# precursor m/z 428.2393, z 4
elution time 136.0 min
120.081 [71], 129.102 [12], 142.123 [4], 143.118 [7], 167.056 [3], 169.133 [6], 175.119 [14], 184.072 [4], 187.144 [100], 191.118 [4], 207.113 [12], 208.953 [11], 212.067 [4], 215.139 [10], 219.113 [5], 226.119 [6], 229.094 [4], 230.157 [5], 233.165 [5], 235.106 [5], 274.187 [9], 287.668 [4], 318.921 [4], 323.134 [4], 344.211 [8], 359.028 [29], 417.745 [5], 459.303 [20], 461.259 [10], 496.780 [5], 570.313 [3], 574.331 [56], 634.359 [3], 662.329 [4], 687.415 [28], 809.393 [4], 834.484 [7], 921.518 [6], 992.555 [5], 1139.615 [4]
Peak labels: 175.119 (y1); 274.187 (y2); 459.303 (y3); 230.157 (y3++); 574.331 (y4); 287.668 (y4++); 687.415 (y5); 344.211 (y5++); 834.484 (y6); 417.745 (y6++); 921.518 (y7); 461.259 (y7++); 992.555 (y8); 496.780 (y8++); 1139.615 (y9); 570.313 (y9++); 634.359 (y10++); 215.139 (b2); 187.144 (a2); 191.118 (int. FA-CO); 207.113 (int. SF-CO); 219.113 (int. FA); 229.094 (int. NN); 235.106 (int. SF); 120.081 (immonium F)
Top candidate: TLNNKFASFIDK[Carbamidomethyl]VR 90%
Modified residues: carbamidomethylation on K12
Molecular formula: C77H124N22O22
Calculated mass: 1708.9261 Da
Bond coverage: 11 of 13
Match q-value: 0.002

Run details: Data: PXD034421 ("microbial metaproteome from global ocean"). The sample analysed here came from Escherichia coli. Experimental condition: material: seawater plankton. Cleaved with trypsin. Tandem mass spectra were obtained on Q Exactive.